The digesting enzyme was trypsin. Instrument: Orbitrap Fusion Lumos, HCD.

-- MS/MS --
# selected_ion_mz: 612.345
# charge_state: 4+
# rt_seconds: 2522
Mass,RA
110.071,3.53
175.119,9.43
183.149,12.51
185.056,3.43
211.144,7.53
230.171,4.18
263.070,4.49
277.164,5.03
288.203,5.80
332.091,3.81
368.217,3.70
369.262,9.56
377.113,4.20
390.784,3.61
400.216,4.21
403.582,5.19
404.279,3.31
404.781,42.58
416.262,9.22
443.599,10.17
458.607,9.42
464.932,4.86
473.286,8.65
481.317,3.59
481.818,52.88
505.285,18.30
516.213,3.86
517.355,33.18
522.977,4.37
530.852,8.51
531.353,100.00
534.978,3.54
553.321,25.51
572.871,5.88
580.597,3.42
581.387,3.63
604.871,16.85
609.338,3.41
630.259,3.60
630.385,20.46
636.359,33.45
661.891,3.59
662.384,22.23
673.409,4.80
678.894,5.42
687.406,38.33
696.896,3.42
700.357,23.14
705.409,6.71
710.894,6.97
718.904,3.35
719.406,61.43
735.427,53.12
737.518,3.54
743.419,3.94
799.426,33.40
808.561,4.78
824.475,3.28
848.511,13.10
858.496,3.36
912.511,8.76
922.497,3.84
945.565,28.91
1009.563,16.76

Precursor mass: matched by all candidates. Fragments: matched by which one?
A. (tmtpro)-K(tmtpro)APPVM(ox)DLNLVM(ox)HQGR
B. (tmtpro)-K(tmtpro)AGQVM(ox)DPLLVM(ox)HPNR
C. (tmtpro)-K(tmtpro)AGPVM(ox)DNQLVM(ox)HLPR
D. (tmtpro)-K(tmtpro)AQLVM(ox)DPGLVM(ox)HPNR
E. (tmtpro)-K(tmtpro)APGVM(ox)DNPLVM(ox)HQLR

(E)

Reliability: almost certain
Interpreted peaks: imm. H (110.071) | y1 (175.119) | internal PL-28 (183.149) | internal PL (211.144) | internal M(ox)D (263.070) | y4^2+ (277.164) | y2 (288.203) | y6-64^2+ (368.217) | b1^2+ (369.262) | internal M(ox)DN (377.113) | y6^2+ (400.216) | b2^2+ (404.781) | y3 (416.262) | y8-64^2+ (473.286) | b4^2+ (481.818) | y8^2+ (505.285) | internal PGVM(ox)D (516.213) | b5^2+ (531.353) | y4 (553.321) | b6^2+ (604.871) | internal PGVM(ox)DN (630.259) | y5-64 (636.359) | b7^2+ (662.384) | y5 (700.357) | b8-17^2+ (710.894) | b8^2+ (719.406) | y6-64 (735.427) | b1 (737.518) | y6 (799.426) | b2 (808.561) | b10^2+ (824.475) | y7-64 (848.511) | y7 (912.511) | y8-64 (945.565) | y8 (1009.563)